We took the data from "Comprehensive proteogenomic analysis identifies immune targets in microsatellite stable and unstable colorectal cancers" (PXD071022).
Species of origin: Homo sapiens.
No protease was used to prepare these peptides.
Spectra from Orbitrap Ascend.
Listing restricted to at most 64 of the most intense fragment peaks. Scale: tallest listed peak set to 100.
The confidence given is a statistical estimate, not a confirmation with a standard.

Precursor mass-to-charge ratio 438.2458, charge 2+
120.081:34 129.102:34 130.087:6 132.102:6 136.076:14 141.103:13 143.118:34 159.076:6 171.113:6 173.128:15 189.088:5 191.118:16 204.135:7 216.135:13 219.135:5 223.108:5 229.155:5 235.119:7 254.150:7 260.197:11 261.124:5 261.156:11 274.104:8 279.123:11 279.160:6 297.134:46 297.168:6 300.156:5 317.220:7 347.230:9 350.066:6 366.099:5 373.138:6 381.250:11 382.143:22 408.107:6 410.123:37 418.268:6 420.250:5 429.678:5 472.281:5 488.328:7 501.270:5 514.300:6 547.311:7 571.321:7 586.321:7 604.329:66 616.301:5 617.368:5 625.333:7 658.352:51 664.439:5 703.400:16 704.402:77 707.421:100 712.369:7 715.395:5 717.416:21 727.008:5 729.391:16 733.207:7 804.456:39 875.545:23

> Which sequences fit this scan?
ASLGEASKL
Probability: 99%

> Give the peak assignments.
| m/z | ion |
|---|---|
| 604.33 | y6 |
| 804.46 | y8 |
| 717.42 | y7 |
| 260.20 | y2 |
| 347.23 | y3 |
| 547.31 | y5 |
| 586.32 | y6-H2O |
| 254.15 | b3-H2O |
| 159.08 | b2 |
| 132.10 | y1 |
| 418.27 | y4 |
| 616.30 | b7 |